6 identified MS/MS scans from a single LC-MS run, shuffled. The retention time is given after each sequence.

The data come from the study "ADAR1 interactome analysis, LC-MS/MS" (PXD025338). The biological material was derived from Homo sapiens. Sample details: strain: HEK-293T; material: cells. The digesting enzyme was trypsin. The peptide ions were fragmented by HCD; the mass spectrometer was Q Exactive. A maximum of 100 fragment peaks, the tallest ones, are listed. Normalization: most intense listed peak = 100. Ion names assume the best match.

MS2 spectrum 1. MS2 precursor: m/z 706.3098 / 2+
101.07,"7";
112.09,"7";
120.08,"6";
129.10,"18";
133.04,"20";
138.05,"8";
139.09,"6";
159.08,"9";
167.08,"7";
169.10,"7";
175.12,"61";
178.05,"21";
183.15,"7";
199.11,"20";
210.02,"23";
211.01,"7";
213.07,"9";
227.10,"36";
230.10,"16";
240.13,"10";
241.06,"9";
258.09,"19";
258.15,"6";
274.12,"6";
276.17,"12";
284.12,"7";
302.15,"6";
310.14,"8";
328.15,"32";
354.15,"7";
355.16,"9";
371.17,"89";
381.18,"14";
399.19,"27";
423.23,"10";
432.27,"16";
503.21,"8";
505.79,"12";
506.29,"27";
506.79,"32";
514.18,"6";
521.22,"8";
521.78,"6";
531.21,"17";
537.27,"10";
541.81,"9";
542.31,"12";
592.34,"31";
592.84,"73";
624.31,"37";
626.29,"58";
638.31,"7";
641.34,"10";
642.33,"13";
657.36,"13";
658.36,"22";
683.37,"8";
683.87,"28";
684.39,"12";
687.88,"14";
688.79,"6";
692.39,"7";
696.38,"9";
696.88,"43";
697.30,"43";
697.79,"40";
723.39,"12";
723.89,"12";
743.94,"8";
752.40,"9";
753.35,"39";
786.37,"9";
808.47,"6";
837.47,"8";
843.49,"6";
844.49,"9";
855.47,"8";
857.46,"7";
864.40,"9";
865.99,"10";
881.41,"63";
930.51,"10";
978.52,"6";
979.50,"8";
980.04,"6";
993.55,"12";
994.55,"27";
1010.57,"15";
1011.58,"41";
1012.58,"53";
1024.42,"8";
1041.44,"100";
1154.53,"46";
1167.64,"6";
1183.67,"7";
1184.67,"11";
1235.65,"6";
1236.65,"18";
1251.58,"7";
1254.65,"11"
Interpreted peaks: y1 +R (175.12), y2 +T (276.17), y3 +F (423.23), y4 +N (537.27), y5 +S (624.31), y6 +E (753.35), y7 +Q (881.41), y8 +C(cam) (1041.44), y8²⁺ (521.22), y9 +L (1154.53), y10 +P (1251.58), y10²⁺ (626.29), b2 +C(cam)P (258.09), b3 +L (371.17), b4 +C(cam) (531.21), y8-NH3 (1024.42), a1 (133.04), a2 (230.10), a4 (503.21), p-H2O²⁺ (697.30), p-NH3²⁺ (697.79), imm. Q (101.07), imm. R-NH3 (112.09), imm. F (120.08)
Assignment: C(cam)PLC(cam)QESNFTR
Confidence in the match: 0.99
RT (min): 36.4

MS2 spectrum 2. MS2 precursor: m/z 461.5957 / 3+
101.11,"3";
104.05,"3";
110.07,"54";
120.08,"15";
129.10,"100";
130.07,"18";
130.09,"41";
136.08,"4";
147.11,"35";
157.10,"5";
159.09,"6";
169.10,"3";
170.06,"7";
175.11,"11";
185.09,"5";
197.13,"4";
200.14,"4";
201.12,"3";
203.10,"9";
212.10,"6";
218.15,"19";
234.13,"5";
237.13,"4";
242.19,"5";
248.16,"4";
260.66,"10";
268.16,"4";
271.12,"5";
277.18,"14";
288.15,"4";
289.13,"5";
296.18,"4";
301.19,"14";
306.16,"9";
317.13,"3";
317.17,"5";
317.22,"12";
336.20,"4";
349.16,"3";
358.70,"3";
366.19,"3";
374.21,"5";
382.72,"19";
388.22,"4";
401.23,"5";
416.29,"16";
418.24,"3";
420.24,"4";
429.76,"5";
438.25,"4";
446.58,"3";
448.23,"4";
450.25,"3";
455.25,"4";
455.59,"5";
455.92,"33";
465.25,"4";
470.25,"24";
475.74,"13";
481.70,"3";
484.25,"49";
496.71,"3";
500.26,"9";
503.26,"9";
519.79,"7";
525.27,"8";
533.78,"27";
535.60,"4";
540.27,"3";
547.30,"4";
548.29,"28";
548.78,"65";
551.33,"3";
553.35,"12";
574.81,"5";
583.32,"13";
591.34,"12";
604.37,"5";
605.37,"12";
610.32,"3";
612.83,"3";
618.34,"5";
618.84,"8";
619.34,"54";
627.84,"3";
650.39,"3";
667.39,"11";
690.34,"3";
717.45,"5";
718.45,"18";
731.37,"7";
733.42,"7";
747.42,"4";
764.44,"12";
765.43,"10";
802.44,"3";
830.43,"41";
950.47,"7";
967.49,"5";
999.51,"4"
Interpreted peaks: y1 +K (147.11), y2 +A (218.15), y3 +V (317.22), y4 +V (416.29), y5 +H (553.35), y5²⁺ (277.18), y6 +N (667.39), y7 +P (764.44), y7²⁺ (382.72), y8²⁺ +A (418.24), b2 +MR (288.15), b3 +I (401.23), b5 +FA (619.34), b6²⁺ +P (358.70), b7 +N (830.43), b8 +H (967.49), b8²⁺ (484.25), b9²⁺ +V (533.78), b10²⁺ +V (583.32), b11²⁺ +A (618.84), y1-H2O (129.10), y1-NH3 (130.09), y2-H2O (200.14), y7-NH3 (747.42), y7-NH3²⁺ (374.21), b2-NH3 (271.12), b8-NH3 (950.47), b8-NH3²⁺ (475.74), b9-NH3²⁺ (525.27), b10-NH3²⁺ (574.81), b11-NH3²⁺ (610.32), a5 (591.34), a7 (802.44), p-H2O³⁺ (455.59), p-NH3³⁺ (455.92), internal-AP (169.10), internal-PN (212.10), internal-HV (237.13), internal-HVV (336.20), internal-PNH (349.16), internal-PNHV (448.23), internal-NHVV (450.25), internal-PNHVVA (618.34), imm. K (101.11), imm. M (104.05), imm. H (110.07), imm. F (120.08)
Assignment: MRIFAPNHVVAK
Confidence in the match: 0.99
RT (min): 36.0

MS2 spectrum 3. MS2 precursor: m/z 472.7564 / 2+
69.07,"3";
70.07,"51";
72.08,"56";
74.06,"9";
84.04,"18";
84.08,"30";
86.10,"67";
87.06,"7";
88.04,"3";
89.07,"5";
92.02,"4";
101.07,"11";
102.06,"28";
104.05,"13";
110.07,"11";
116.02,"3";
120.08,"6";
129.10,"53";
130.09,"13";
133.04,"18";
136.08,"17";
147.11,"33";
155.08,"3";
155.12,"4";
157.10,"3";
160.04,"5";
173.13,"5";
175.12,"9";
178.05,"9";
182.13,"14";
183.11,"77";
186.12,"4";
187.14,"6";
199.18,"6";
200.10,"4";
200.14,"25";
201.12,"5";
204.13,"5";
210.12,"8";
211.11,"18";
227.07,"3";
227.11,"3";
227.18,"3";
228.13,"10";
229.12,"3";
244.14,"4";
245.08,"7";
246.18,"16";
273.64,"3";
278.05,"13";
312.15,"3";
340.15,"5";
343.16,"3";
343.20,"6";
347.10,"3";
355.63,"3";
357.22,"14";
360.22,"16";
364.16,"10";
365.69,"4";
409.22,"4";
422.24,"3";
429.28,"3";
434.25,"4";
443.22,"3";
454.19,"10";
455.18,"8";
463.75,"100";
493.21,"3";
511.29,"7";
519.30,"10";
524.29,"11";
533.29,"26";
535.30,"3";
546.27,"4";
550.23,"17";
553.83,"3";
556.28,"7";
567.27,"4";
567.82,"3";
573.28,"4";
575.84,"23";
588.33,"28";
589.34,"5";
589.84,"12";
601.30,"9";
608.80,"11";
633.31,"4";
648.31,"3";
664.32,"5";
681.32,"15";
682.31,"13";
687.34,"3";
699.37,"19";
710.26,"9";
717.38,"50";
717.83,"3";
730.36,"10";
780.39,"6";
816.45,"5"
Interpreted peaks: y1 +K (147.11), y2 +V (246.18), y3 +N (360.22), y5 +DL (588.33), y6 +E (717.38), y7 +V (816.45), b2 +QV (228.13), y1-H2O (129.10), y1-NH3 (130.09), y3-NH3 (343.20), y6-H2O (699.37), b2-H2O (210.12), b2-NH3 (211.11), b3-NH3 (340.15), b4-H2O (454.19), b4-NH3 (455.18), b5-H2O (567.27), b6-H2O (681.32), b7-H2O (780.39), a1 (101.07), a2 (200.14), p-H2O²⁺ (463.75), internal-VE-CO (201.12), internal-ED-H2O (227.07), internal-VE (229.12), internal-ED (245.08), internal-DLN (343.16), imm. V (72.08), imm. E-H2O (84.04), imm. K-NH3 (84.08), imm. L/I (86.10), imm. N (87.06), imm. D (88.04), imm. E (102.06)
Assignment: QVEDLNVK
Confidence in the match: 0.99
RT (min): 28.9

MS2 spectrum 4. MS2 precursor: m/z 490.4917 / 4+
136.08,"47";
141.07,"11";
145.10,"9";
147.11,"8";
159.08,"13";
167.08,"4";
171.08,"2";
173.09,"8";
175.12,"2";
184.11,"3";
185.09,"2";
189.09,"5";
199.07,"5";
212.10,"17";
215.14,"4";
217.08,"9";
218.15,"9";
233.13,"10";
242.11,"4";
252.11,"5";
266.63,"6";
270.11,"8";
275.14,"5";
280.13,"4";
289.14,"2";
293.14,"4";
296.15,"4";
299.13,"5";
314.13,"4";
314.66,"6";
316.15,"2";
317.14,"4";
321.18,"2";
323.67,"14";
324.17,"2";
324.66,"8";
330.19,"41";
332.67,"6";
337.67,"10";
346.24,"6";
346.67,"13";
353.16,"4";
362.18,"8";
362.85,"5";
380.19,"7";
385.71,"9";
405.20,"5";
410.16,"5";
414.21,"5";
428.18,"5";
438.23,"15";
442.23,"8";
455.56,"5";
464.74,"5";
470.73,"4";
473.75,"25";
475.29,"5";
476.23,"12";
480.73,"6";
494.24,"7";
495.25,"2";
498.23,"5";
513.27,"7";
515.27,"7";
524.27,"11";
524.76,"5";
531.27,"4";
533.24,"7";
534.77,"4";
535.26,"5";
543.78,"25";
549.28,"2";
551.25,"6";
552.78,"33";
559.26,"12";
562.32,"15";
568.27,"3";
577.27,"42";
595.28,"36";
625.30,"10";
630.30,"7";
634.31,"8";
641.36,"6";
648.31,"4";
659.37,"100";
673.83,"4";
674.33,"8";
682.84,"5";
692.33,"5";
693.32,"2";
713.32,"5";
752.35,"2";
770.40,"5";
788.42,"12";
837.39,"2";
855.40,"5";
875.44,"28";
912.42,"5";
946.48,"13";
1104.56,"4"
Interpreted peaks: y1 +K (147.11), y2 +A (218.15), y3 +K (346.24), y4 +E (475.29), y5 +S (562.32), y6 +P (659.37), y6²⁺ (330.19), y7 +E (788.42), y8 +S (875.44), y8²⁺ (438.23), y9 +A (946.48), y9²⁺ (473.75), y10²⁺ +T (524.27), y11 +G (1104.56), y11²⁺ (552.78), y12²⁺ +Y (634.31), y13²⁺ +P (682.84), y13³⁺ (455.56), b3 +ELH (380.19), b4 +N (494.24), b5 +T (595.28), b6 +P (692.33), b6²⁺ (346.67), b7 +Y (855.40), b8 +G (912.42), y6-H2O (641.36), y6-H2O²⁺ (321.18), y7-H2O (770.40), y7-H2O²⁺ (385.71), y9-H2O²⁺ (464.74), y10-H2O²⁺ (515.27), y11-H2O²⁺ (543.78), y12-H2O²⁺ (625.30), y13-H2O²⁺ (673.83), b3-H2O (362.18), b4-H2O (476.23), b5-H2O (577.27), b5-H2O²⁺ (289.14), b6-H2O (674.33), b6-H2O²⁺ (337.67), b7-H2O (837.39), b9-H2O²⁺ (498.23), a2 (215.14), internal-GT-H2O (141.07), internal-TA-CO (145.10), internal-GT (159.08), internal-PS-H2O (167.08), internal-TA (173.09), internal-PS (185.09), internal-SE-CO (189.09), internal-SE-H2O (199.07), internal-SE (217.08), internal-HN (252.11), internal-SEP (314.13), internal-GTAS (317.14), internal-HNT (353.16), internal-PSEK (442.23), internal-PSEKA (513.27), imm. Y (136.08)
Assignment: ELHNTPYGTASEPSEKAK
Confidence in the match: 0.99
RT (min): 24.7

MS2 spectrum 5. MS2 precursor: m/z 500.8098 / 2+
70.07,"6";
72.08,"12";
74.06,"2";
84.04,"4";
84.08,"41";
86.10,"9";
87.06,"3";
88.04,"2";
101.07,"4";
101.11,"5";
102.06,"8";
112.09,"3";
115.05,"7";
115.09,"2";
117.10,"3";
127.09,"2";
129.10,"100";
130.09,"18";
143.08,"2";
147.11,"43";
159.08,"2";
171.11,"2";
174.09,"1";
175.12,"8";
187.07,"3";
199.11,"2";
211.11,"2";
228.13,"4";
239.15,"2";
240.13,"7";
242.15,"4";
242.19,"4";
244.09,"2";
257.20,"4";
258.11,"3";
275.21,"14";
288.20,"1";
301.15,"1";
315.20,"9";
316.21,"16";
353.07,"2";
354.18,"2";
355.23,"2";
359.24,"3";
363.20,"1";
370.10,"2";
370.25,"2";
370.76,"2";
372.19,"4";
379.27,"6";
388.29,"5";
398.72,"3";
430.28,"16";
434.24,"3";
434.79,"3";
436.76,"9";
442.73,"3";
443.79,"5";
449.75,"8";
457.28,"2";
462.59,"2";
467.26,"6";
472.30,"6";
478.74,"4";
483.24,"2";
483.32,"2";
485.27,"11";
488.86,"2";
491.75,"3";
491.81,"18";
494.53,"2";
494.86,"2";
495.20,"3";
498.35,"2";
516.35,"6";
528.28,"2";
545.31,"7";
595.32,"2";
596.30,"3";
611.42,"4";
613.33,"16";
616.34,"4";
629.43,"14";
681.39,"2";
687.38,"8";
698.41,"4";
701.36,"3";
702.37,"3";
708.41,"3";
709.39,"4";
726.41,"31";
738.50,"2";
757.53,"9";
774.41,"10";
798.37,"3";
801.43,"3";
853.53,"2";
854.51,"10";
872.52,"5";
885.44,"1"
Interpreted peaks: y1 +K (147.11), y2 +K (275.21), y3 +I (388.29), y4 +Q (516.35), y5 +L (629.43), y6 +K (757.53), y6²⁺ (379.27), y7²⁺ +E (443.79), y8²⁺ +G (472.30), b2 +GG (115.05), b3 +E (244.09), b4 +K (372.19), b5 +L (485.27), b6 +Q (613.33), b7 +I (726.41), b8 +K (854.51), y1-H2O (129.10), y1-NH3 (130.09), y2-H2O (257.20), y7-H2O²⁺ (434.79), b4-H2O (354.18), b5-H2O (467.26), b6-H2O (595.32), b6-NH3 (596.30), b7-H2O (708.41), b7-NH3 (709.39), a2 (87.06), a5 (457.28), p-H2O²⁺ (491.81), internal-LQI (355.23), internal-KLQ (370.25), imm. E-H2O (84.04), imm. K-NH3 (84.08), imm. L/I (86.10), imm. Q (101.07), imm. K (101.11), imm. E (102.06)
Assignment: GGEKLQIKK
Confidence in the match: 0.99
RT (min): 16.8

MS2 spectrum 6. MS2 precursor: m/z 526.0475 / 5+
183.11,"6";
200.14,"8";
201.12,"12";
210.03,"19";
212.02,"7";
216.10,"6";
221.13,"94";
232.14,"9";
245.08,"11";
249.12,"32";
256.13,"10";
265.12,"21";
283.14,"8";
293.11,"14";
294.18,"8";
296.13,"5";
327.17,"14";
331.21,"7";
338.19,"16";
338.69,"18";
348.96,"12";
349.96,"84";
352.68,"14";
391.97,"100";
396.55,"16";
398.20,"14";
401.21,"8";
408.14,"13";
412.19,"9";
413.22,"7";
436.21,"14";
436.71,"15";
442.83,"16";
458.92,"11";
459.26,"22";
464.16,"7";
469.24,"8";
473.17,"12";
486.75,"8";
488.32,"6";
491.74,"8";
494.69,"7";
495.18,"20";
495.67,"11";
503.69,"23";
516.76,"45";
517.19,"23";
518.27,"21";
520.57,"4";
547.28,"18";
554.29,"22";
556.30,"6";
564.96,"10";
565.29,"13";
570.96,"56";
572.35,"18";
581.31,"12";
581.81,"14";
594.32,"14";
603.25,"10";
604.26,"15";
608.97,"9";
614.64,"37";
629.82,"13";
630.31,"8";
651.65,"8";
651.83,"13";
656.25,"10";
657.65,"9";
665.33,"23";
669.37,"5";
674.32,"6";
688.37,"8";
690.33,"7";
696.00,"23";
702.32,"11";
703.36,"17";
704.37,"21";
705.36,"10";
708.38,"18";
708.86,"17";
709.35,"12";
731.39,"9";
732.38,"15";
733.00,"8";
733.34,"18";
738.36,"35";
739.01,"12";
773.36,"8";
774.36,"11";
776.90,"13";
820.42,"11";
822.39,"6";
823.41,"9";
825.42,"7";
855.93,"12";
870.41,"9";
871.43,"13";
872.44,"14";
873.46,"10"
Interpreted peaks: y2 +FK (294.18), y5 +KEH (688.37), y6²⁺ +H (413.22), y7²⁺ +F (486.75), y9²⁺ +SK (594.32), y9³⁺ (396.55), y10²⁺ +D (651.83), y11²⁺ +L (708.38), y12²⁺ +H (776.90), y12³⁺ (518.27), y13²⁺ +S (820.42), y13³⁺ (547.28), y14²⁺ +A (855.93), y14³⁺ (570.96), y15³⁺ +M (614.64), y16³⁺ +E (657.65), y17³⁺ +D (696.00), y18³⁺ +E (739.01), b2 +TF (249.12), b3 +Y (412.19), b5 +ED (656.25), a2 (221.13), internal-ASH (296.13), internal-YED (408.14)
Assignment: TFYEDEMASHLDSKFHKEHFK
Confidence in the match: 0.99
RT (min): 45.6